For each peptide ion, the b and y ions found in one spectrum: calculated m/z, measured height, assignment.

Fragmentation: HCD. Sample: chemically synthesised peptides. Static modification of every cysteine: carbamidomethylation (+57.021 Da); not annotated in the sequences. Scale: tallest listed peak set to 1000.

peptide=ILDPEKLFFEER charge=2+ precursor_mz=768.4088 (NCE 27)
(175.119,50)[y1]  (227.175,100)[b2]  (304.162,130)[y2]  (342.202,140)[b3]  (433.204,20)[y3]
(484.764,40)[y7++]  (549.285,20)[y8++]  (568.298,20)[b5]  (580.273,60)[y4]  (597.811,1000)[y9++]
(655.325,430)[y10++]  (696.393,30)[b6]  (711.867,150)[y11++]  (727.341,170)[y5]  (809.477,40)[b7]
(840.425,170)[y6]  (956.545,20)[b8]  (968.520,80)[y7]  (1097.563,30)[y8]  (1194.615,250)[y9]
(1232.656,30)[b10]  (1309.642,120)[y10]  (1361.699,10)[b11]

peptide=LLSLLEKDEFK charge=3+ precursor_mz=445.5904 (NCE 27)
(147.113,100)[y1]  (227.175,130)[b2]  (294.181,110)[y2]  (314.207,70)[b3]  (398.198,10)[y6++]
(423.224,50)[y3]  (454.740,210)[y7++]  (511.282,140)[y8++]  (538.251,60)[y4]  (554.798,1000)[y9++]
(611.340,570)[y10++]  (666.346,100)[y5]  (795.388,180)[y6]  (908.472,250)[y7]  (1021.556,30)[y8]
(1108.589,20)[y9]

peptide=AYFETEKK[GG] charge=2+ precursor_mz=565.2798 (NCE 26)
(235.108,420)[b2]  (261.156,120)[y1]  (382.176,120)[b3]  (389.251,120)[y2]  (448.230,220)[y6++]
(518.293,110)[y3]  (529.761,120)[y7++]  (619.341,490)[y4]  (748.384,500)[y5]  (895.452,1000)[y6]

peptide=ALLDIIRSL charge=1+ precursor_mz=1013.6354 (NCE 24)
(375.235,30)[y3]  (413.239,70)[b4]  (488.319,40)[y4]  (526.324,110)[b5]  (601.403,1000)[y5]
(716.430,30)[y6]  (795.509,270)[b7]  (882.541,130)[b8]

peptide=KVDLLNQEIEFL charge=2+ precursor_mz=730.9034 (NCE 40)
(132.102,510)[y1]  (228.171,50)[b2]  (279.170,1000)[y2]  (342.208,230)[b6++]  (343.198,260)[b3]
(406.237,90)[b7++]  (408.213,20)[y3]  (456.282,310)[b4]  (470.759,60)[b8++]  (569.366,410)[b5]
(650.340,10)[y5]  (683.409,140)[b6]  (811.467,200)[b7]  (940.510,360)[b8]  (1053.594,90)[b9]
(1182.636,60)[b10]